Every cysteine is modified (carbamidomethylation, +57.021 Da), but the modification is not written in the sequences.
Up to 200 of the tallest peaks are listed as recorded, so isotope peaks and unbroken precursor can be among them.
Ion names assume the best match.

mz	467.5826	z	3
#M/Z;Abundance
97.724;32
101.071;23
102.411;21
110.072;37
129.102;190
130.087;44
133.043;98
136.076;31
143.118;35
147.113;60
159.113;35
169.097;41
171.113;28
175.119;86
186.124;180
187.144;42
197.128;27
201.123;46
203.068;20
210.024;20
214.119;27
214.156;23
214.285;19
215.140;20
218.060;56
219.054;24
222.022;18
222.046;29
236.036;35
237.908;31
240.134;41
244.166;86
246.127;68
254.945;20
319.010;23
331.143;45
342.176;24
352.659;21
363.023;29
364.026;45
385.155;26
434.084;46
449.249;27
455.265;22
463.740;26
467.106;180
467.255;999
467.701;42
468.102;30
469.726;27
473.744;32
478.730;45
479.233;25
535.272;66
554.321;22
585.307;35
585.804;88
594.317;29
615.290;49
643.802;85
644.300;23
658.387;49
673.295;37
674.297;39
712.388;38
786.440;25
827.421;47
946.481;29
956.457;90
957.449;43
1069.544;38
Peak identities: 101.07 = imm Q | 129.10 = y1-H2O | 130.09 = y1-NH3 | 133.04 = imm C(cam) | 147.11 = y1 | 186.12 = a2 | 214.12 = b2 | 244.17 = y2 | 342.18 = b3 | 455.27 = b4 | 473.74 = y8²⁺ | 585.31 = y10-H2O²⁺ | 585.80 = y10-NH3²⁺ | 594.32 = y10²⁺ | 615.29 = b5 | 658.39 = y6 | 786.44 = y7 | 946.48 = y8
Top hit: NVQICQGTQKPK - secure
Monoisotopic mass: 1399.7242 Da | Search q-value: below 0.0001 | Measured neutral mass: 1399.726 Da | Order taken from the database: N1-V2, G7-K10

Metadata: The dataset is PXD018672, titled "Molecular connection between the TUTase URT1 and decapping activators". The analysed material came from Arabidopsis thaliana. Proteolysis: trypsin.